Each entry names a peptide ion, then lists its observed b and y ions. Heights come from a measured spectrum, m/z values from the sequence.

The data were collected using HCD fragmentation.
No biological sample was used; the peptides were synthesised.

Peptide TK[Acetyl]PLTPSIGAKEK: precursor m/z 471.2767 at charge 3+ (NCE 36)
147.113=21% = y1
266.658=2% = y5++
272.160=93% = b2
276.155=17% = y2
323.200=3% = y6++
369.213=12% = b3
404.250=22% = y3
415.243=37% = y8++
465.766=8% = y9++
475.287=15% = y4
482.297=19% = b4
532.309=89% = y5
570.835=2% = y11++
583.345=14% = b5
645.393=30% = y6
732.425=54% = y7
829.478=100% = y8
930.525=43% = y9
1043.609=10% = y10

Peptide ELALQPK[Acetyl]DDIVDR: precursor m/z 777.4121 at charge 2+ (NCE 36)
175.119=22% = y1
243.134=24% = b2
290.146=4% = y2
314.171=28% = b3
389.214=5% = y3
427.255=3% = b4
500.259=14% = y8++
502.298=20% = y4
583.309=3% = b10++
617.325=19% = y5
732.352=11% = y6
902.458=6% = y7
999.511=100% = y8
1127.569=8% = y9
1240.653=6% = y10
1311.690=4% = y11

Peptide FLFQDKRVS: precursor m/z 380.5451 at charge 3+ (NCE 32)
106.050=3% = y1
205.118=4% = y2
261.160=13% = b2
361.219=14% = y3
366.704=13% = y6++
440.238=69% = y7++
489.314=100% = y4
496.780=17% = y8++
604.341=90% = y5
732.400=73% = y6
879.468=25% = y7

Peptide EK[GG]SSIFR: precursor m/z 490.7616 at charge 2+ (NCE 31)
175.119=13% = y1
322.187=22% = y2
372.188=4% = b2
426.240=19% = y6++
435.271=11% = y3
522.303=28% = y4
609.336=100% = y5
851.473=3% = y6

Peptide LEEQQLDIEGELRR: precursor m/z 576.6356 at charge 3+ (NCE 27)
175.119=2% = y1
243.134=30% = b2
315.688=2% = y5++
372.177=4% = b3
380.209=1% = y6++
436.751=8% = y7++
494.265=11% = y8++
500.235=2% = b4
550.807=15% = y9++
614.836=20% = y10++
630.368=2% = y5
678.865=22% = y11++
743.386=100% = y12++
807.908=36% = y13++
872.495=2% = y7

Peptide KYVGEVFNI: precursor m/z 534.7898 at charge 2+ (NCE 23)
132.102=44% = y1
246.145=61% = y2
292.166=7% = b2
338.687=3% = b6++
391.234=31% = b3
393.213=18% = y3
412.221=10% = b7++
448.255=2% = b4
469.243=15% = b8++
492.282=10% = y4
577.298=36% = b5
676.366=100% = b6
678.346=6% = y6
777.414=5% = y7
823.435=95% = b7
937.478=92% = b8

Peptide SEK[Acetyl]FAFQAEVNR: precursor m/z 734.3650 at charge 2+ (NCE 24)
175.119=7% = y1
217.082=10% = b2
289.162=25% = y2
387.187=100% = b3
388.230=17% = y3
517.273=25% = y4
534.256=28% = b4
588.310=45% = y5
605.293=26% = b5
626.328=45% = y10++
716.369=51% = y6
752.361=10% = b6
863.437=80% = y7
880.420=5% = b7
934.474=94% = y8
951.457=7% = b8
1080.500=4% = b9
1081.542=82% = y9
1179.568=3% = b10
1251.648=9% = y10

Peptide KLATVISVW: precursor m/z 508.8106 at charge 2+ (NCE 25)
205.097=100% = y1
304.166=19% = y2
313.223=2% = b3
357.231=3% = b7++
391.198=4% = y3
414.271=3% = b4
504.282=4% = y4
513.340=11% = b5
626.424=20% = b6
713.456=29% = b7
812.524=91% = b8